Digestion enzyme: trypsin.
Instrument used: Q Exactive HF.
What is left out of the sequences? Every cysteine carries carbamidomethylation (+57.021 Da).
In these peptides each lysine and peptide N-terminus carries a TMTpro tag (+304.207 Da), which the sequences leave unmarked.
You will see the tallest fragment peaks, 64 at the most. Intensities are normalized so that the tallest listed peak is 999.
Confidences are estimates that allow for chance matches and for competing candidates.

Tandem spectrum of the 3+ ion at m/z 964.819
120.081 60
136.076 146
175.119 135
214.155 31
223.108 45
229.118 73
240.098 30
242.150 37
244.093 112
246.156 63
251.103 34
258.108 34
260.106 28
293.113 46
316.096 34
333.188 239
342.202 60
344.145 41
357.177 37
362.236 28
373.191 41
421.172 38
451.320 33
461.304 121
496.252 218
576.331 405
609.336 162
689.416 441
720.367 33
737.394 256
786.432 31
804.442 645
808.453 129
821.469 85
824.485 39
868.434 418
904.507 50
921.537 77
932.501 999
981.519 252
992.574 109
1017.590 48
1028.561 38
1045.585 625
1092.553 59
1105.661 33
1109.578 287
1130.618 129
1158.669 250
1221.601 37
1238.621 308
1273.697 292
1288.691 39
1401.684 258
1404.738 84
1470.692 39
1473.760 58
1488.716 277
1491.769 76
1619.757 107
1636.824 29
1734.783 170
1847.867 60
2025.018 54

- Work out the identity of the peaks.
  175.119 y1+ +R
246.156 y2+ +A
333.188 y3+ +S
496.252 y4+ +Y
609.336 y5+ +L
737.394 y6+ +Q
868.434 y7+ +M
981.519 y8+ +L
1109.578 y9+ +Q
1238.621 y10+ +E
1401.684 y11+ +Y
1488.716 y12+ +S
1619.757 y13+ +M
1734.783 y14+ +D
1847.867 y15+ +L
362.236 b1+ +G
461.304 b2+ +V
576.331 b3+ +D
689.416 b4+ +L
804.442 b5+ +D
932.501 b6+ +Q
1045.585 b7+ +L
1158.669 b8+ +L
1273.697 b9+ +D
1404.738 b10+ +M
1491.769 b11+ +S
2025.018 b15+
720.367 y6-NH3+
1092.553 y9-NH3+
1221.601 y10-NH3+
1470.692 y12-H2O+
786.432 b5-H2O+
1028.561 b7-NH3+
1473.760 b11-H2O+
1636.824 b12-H2O+
904.507 a6+
1017.590 a7+
214.155 int. QL-CO
223.108 int. SY-CO
229.118 int. DL
240.098 int. EQ-H2O
242.150 int. QL
244.093 int. DQ
251.103 int. SY
258.108 int. EQ
260.106 int. MQ
293.113 int. YE
342.202 int. LLD
344.145 int. DLD
357.177 int. LDQ
373.191 int. QLM
421.172 int. YEQ
136.076 imm Y

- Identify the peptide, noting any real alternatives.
  GVDLDQLLDMSYEQLMQLYSAR
Match confidence: firm

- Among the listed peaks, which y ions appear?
  y1, y2, y3, y4, y5, y6, y7, y8, y9, y10, y11, y12, y13, y14 and y15.